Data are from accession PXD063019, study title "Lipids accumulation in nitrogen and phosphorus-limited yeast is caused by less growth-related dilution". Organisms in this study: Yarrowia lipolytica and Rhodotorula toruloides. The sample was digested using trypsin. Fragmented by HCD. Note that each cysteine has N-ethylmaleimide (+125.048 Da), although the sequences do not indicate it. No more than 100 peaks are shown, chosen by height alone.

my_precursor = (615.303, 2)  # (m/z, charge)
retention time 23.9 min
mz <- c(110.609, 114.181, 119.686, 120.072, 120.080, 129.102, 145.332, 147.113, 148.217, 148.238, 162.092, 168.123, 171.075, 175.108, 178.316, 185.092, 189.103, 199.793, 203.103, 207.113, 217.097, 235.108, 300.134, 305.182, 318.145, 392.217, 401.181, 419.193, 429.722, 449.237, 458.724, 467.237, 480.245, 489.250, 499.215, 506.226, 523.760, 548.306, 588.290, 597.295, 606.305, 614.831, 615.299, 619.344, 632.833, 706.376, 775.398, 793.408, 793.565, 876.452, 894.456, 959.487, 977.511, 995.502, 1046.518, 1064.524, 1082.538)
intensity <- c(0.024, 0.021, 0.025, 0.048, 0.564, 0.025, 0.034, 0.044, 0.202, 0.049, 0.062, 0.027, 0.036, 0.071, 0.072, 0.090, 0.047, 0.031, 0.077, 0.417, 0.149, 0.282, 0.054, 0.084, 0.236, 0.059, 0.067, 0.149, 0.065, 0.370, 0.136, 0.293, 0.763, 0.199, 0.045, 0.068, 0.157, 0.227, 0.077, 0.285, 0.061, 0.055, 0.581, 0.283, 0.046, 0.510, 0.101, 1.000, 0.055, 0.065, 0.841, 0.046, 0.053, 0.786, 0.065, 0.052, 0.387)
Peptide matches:
#1 FSTTSSAVGSGTK (0.99)
Mods: none
Calculated monoisotopic mass: 1228.5935 Da
Intensity explained: 67%
Bond coverage: 11 of 12
Neutral mass: 1228.591 Da
Order not fixed by the main ion series: G11-T12
Fragment matches: 147.113 y1, 305.182 y3, 392.217 y4, 449.237 y5, 548.306 y6, 619.344 y7, 706.376 y8, 793.408 y9, 894.456 y10, 995.502 y11, 1082.538 y12, 235.108 b2, 129.102 y1-H2O, 775.398 y9-H2O, 876.452 y10-H2O, 489.250 y11-H2O++, 1064.524 y12-H2O, 217.097 b2-H2O, 318.145 b3-H2O, 419.193 b4-H2O, 506.226 b5-H2O, 207.113 a2, 606.305 parent-H2O++, 175.108 TT-CO internal, 185.092 TT-H2O internal, 203.103 TT internal, 120.080 immonium F